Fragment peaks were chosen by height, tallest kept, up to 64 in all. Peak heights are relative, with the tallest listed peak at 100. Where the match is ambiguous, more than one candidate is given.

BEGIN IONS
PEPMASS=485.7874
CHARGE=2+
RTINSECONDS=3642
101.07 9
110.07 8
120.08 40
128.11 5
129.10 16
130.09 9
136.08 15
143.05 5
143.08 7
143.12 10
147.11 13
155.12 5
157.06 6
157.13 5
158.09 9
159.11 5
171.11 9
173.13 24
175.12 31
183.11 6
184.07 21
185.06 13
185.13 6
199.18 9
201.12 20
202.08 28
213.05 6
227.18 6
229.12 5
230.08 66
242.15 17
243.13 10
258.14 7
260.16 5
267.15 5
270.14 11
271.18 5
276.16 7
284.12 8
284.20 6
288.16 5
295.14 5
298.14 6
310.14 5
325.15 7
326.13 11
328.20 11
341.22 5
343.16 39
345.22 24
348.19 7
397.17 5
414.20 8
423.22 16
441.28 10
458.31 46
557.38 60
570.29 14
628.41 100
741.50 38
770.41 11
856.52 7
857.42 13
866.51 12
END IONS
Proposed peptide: NDLAVLGIR
Confidence: 99%
Could also be: none close
Modifications: none | From protein: RNA exonuclease 4 (Dmel\CG6833, Q9VUC3) | Position in protein: 204-212 | Species: Drosophila melanogaster
Assignments:
| m/z | ion |
|---|---|
| 143.12 | int. AV-CO |
| 157.13 | int. LA-CO |
| 158.09 | y1-NH3 |
| 171.11 | int. AV |
| 175.12 | y1 |
| 185.13 | int. LA |
| 201.12 | int. DL-CO |
| 202.08 | a2 |
| 213.05 | b2-NH3 |
| 229.12 | int. DL |
| 230.08 | b2 |
| 271.18 | y2-NH3 |
| 284.20 | int. LAV |
| 325.15 | b3-H2O |
| 326.13 | b3-NH3 |
| 328.20 | y3-NH3 |
| 341.22 | int. AVLG |
| 343.16 | b3 |
| 345.22 | y3 |
| 397.17 | b4-NH3 |
| 414.20 | b4 |
| 441.28 | y4-NH3 |
| 458.31 | y4 |
| 557.38 | y5 |
| 628.41 | y6 |
| 741.50 | y7 |
| 856.52 | y8 |

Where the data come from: The sample is from Drosophila melanogaster. Proteolysis was carried out with trypsin. Instrument = Q Exactive; fragmentation = HCD.